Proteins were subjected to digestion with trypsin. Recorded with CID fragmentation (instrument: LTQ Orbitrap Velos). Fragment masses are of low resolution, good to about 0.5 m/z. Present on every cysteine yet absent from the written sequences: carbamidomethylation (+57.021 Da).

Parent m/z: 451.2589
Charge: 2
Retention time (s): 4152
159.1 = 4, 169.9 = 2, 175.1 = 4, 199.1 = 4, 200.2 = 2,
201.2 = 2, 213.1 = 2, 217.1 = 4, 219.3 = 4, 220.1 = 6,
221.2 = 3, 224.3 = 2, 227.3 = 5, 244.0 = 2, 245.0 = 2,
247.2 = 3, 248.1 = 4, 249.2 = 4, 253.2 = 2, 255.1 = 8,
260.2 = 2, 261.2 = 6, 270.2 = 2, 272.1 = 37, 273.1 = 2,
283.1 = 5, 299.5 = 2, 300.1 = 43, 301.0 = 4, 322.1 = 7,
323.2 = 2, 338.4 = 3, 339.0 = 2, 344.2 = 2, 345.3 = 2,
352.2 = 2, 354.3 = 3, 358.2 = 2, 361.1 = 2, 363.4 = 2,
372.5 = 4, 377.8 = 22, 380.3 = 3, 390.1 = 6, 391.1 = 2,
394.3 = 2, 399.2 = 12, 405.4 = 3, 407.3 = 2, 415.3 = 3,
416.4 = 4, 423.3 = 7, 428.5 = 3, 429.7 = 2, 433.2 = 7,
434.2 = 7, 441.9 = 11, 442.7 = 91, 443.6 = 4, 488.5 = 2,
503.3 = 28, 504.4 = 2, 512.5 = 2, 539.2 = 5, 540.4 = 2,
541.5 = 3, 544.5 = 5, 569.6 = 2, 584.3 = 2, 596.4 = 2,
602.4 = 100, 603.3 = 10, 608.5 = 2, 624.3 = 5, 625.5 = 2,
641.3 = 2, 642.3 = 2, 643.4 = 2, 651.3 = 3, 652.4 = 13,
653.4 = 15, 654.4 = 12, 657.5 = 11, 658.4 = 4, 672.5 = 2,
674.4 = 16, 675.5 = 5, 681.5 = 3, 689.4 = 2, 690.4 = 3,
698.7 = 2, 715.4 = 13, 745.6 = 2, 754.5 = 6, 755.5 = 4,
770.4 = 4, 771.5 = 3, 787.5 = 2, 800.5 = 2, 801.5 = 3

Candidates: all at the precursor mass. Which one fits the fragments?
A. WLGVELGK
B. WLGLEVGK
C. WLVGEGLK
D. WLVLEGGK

(D)
Matched b and y fragment ions: 7 for A, 7 for B, 9 for C and 12 for D.

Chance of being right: 99%
Peak assignments:
y3: 261.2
a2: 272.1
b2: 300.1
y4: 390.1
y4 iso1: 391.1
b3: 399.2
y5: 503.3
y5 iso1: 504.4
y6: 602.4
y6 iso1: 603.3
y7: 715.4